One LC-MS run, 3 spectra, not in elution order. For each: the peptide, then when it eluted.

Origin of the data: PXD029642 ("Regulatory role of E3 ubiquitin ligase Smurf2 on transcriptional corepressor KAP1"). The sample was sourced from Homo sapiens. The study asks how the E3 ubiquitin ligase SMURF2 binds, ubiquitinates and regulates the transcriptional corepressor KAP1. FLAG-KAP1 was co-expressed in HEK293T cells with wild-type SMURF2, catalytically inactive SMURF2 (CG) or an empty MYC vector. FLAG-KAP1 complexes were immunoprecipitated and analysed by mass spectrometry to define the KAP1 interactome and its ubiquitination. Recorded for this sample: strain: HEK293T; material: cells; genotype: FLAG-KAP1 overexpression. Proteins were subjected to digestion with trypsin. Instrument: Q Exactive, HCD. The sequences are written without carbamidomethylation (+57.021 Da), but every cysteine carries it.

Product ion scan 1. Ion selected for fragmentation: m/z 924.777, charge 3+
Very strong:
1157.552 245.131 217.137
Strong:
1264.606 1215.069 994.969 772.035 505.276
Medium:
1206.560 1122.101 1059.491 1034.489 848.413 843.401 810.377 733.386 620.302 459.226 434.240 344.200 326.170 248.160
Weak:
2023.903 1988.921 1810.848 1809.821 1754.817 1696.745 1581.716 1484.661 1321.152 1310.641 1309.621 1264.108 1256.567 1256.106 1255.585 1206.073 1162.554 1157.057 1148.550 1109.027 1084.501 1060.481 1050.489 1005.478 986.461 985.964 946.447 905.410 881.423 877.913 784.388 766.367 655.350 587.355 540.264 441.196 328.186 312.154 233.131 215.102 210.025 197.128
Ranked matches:
* MIVDPVEPHGEMKFQWDLN(+0.98)AWTK - very high
Interpreted peaks: 197.128 [internal-PV]; 215.102 [internal-VD]; 217.137 [a2]; 245.131 [b2]; 248.160 [y2]; 312.154 [internal-VDP]; 326.170 [internal-PVE]; 328.186 [internal-IVD]; 344.200 [b3]; 434.240 [y3]; 441.196 [internal-DPVE]; 459.226 [b4]; 505.276 [y4]; 620.302 [y5]; 655.350 [b6]; 733.386 [y6]; 784.388 [b7]; 810.377 [y20^3]; 843.401 [y21^3]; 848.413 [y7]; 877.913 [y14^2]; 946.447 [y15^2]; 985.964 [y16-18^2]; 986.461 [y16-17^2]; 994.969 [y16^2]; 1034.489 [y8]; 1050.489 [y17-18^2]; 1059.491 [y17^2]; 1109.027 [y18^2]; 1148.550 [y19-18^2]; 1157.552 [y19^2]; 1162.554 [y9]; 1206.560 [y20-17^2]; 1215.069 [y20^2]; 1255.585 [y21-18^2]; 1264.606 [y21^2]; 1309.621 [y10]; 1321.152 [y22^2]; 1754.817 [y14]; 1988.921 [y16]
Recorded at 65.9 min

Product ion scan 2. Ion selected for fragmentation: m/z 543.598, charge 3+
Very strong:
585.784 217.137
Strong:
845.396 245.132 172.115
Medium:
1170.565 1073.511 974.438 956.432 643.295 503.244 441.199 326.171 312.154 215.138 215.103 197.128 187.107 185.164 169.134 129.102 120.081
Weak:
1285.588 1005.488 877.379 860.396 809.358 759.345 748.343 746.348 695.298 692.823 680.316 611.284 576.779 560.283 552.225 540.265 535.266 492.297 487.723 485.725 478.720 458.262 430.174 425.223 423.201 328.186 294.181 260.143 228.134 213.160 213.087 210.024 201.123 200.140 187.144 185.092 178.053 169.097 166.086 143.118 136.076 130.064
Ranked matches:
* MIVDPVEPHGEMKF - very high
Interpreted peaks: 120.081 [immonium F]; 166.086 [y1]; 169.134 [internal-PV-28]; 185.092 [internal-DP-28]; 185.164 [internal-IV-28]; 187.107 [internal-VD-28]; 197.128 [internal-PV]; 213.087 [internal-DP]; 213.160 [internal-IV]; 215.103 [internal-VD]; 217.137 [a2]; 245.132 [b2]; 260.143 [internal-MK]; 294.181 [y2]; 312.154 [internal-VDP]; 326.171 [internal-PVE]; 328.186 [internal-IVD]; 423.201 [y7^2]; 425.223 [y3]; 441.199 [internal-DPVE]; 478.720 [y8-18^2]; 487.723 [y8^2]; 552.225 [internal-PHGEM]; 560.283 [internal-PVEPH]; 576.779 [y10-18^2]; 585.784 [y10^2]; 611.284 [y5]; 643.295 [y11^2]; 680.316 [internal-PHGEMK]; 748.343 [y6]; 845.396 [y7]; 956.432 [y8-18]; 974.438 [y8]; 1073.511 [y9]; 1170.565 [y10]; 1285.588 [y11]
Recorded at 53.5 min

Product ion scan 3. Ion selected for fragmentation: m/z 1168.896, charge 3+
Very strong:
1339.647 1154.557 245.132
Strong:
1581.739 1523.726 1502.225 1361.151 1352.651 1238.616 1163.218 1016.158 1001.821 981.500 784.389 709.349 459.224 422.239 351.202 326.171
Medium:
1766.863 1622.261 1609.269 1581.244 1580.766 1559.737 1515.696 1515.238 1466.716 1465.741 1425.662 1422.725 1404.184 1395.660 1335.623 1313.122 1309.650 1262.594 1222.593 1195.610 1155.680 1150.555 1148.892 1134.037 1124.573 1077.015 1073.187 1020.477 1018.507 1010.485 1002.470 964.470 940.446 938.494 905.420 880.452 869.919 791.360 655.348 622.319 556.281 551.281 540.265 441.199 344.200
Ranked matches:
* MIVDPVEPHGEMKFQWDLNAWTK(+43.01)SAEAFGK - high
Interpreted peaks: 245.132 [b2]; 326.171 [internal-PVE]; 344.200 [b3]; 351.202 [y3]; 422.239 [y4]; 441.199 [internal-DPVE]; 459.224 [b4]; 551.281 [y5]; 556.281 [b5]; 622.319 [y6]; 655.348 [b6]; 709.349 [y7]; 784.389 [b7]; 869.919 [b15^2]; 880.452 [y8]; 964.470 [y9-17]; 981.500 [y9]; 1018.507 [b9]; 1020.477 [b17^2]; 1077.015 [b18^2]; 1134.037 [b19^2]; 1150.555 [y10-17]; 1163.218 [parent-17^3]; 1238.616 [y11]; 1262.594 [b21^2]; 1313.122 [b22^2]; 1335.623 [b12]; 1352.651 [y12]; 1361.151 [y23^2]; 1425.662 [y24^2]; 1465.741 [y13]; 1523.726 [y26^2]; 1580.766 [y14]; 1581.244 [y27^2]; 1581.739 [y27^2 M+1]; 1622.261 [y28-17^2]; 1766.863 [y15]
Recorded at 71.3 min